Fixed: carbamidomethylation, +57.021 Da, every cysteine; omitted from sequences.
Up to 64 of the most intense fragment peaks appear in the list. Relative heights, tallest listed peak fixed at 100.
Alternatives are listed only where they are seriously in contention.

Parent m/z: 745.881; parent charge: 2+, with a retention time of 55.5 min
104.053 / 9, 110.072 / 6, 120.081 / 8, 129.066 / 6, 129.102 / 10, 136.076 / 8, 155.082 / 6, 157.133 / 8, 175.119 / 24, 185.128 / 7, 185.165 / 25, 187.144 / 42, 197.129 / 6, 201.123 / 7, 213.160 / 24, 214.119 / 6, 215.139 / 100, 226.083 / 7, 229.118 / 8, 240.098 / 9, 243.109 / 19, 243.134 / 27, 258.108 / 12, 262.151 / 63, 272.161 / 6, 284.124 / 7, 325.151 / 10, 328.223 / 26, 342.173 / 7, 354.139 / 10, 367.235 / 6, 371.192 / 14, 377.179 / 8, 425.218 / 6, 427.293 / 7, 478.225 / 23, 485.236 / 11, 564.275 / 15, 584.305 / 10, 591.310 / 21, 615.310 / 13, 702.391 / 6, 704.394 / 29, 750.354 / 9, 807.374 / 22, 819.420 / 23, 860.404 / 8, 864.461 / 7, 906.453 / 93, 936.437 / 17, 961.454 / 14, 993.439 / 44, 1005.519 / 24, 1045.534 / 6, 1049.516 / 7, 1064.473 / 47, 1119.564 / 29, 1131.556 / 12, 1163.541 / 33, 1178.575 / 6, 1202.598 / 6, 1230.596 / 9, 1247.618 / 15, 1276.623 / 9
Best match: TLIVAGEGWGTGSSR (confidence 99%)
Mods: none | Elemental formula: C64H103N19O22 | Share of listed intensity explained: 42% | Taxon: Myxococcus xanthus | Stretches of unproven order: T1-L2, G6-E7, G10-S13
Peak identities: 175.119 y1; 187.144 a2; 197.129 b2-H2O; 215.139 b2; 240.098 internal-AGE-H2O; 258.108 internal-AGE; 262.151 y2; 328.223 b3; 427.293 b4; 564.275 y6; 750.354 y7; 807.374 y8; 993.439 y10; 1064.473 y11; 1163.541 y12; 1276.623 y13
Probably co-isolated: IEQNVSDLLTDSR, 2+, precursor 745.38. Ions: 243.134 b2; 371.192 b3; 377.179 y3; 478.225 y4; 485.236 b4; 584.305 b5; 591.310 y5; 704.394 y6; 819.420 y7; 906.453 y8; 1005.519 y9; 1119.564 y10; 1247.618 y11

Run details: Source species: Myxococcus xanthus DK 1622. Cells lysed in 2% SLS at 95 °C, reduced (TCEP), alkylated (iodoacetamide), acetone precipitated, trypsin digested, C18 desalted; nanoLC C18 120 min gradient on Q Exactive Plus, data-dependent MS/MS, label-free quantification (iBAQ). The sample: strain: DK1622 derivative. Digestion protease: trypsin.